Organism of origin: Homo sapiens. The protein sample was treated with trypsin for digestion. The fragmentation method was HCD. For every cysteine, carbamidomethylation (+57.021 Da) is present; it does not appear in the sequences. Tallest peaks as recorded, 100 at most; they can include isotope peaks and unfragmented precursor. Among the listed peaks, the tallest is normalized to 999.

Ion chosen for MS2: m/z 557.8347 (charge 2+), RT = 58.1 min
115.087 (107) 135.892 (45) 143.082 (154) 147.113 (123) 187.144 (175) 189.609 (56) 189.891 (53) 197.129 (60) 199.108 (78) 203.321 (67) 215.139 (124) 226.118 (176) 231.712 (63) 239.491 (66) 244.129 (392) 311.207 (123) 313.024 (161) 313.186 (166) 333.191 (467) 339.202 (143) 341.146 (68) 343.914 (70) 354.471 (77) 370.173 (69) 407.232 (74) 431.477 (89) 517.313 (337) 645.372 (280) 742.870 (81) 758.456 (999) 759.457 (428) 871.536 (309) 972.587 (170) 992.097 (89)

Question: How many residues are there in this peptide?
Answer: Length: 10 residues.

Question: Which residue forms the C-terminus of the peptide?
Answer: K, lysine.

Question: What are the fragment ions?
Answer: y1 at 147.113, y2 at 333.191, y4 at 517.313, y5 at 645.372, y6 at 758.456, y7 at 871.536, y8 at 972.587, b2 at 143.082, b3 at 244.129, b3-H2O at 226.118, b4-H2O at 339.202, a2 at 115.087, internal TL-CO at 187.144, internal TL-H2O at 197.129, internal TL at 215.139, internal IQA at 313.186, y6+i at 759.457

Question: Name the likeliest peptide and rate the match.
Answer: AATLIQALWK
Est. probability: 0.99
Next best: none found

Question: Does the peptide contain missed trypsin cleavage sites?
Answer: None present.

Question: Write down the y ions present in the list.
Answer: y1, y2, y4, y5, y6, y7 and y8.

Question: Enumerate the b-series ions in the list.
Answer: b2 and b3.